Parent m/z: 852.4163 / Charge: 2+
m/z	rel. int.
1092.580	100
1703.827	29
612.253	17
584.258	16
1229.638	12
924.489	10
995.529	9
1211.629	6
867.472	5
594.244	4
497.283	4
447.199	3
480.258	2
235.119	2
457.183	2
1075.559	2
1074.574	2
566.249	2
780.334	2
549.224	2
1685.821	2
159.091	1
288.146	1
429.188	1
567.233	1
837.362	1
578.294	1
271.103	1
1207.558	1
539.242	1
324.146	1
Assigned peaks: y5 497.283; y9 867.472; y10 +G 924.489; y11 +A 995.529; y12 +P 1092.580; y13 +H 1229.638; b6 612.253; b9 +PAG 837.362; b13 1207.558; y5-NH3 480.258; y12-H2O 1074.574; y12-NH3 1075.559; y13-H2O 1211.629; b4-H2O 271.103; b5-H2O 457.183; b6-H2O 594.244; a6 584.258; prec 1703.827; HP internal 235.119; WH internal 324.146; imm(W) 159.091
First choice: GGSSWHPAGPSSVPAGPR (0.90)
Formula: C74H110N24O23; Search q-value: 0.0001; Source protein: KH domain-containing, RNA-binding, signal transduction-associated protein 2-like (LOC113494380, A0A7E5VJN4); Species: Trichoplusia ni

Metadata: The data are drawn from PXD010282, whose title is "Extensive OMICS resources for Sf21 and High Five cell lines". The study covers Spodoptera frugiperda and Trichoplusia ni. Sample details: strain: High Five; material: cells; extract: tryptic peptides, high pH reversed-phase prefractionated; method: MaxQuant Andromeda peak list, HCD FTMS. Peptides were generated by digestion with trypsin. The software merged each recognised isotope cluster into one peak at charge 1.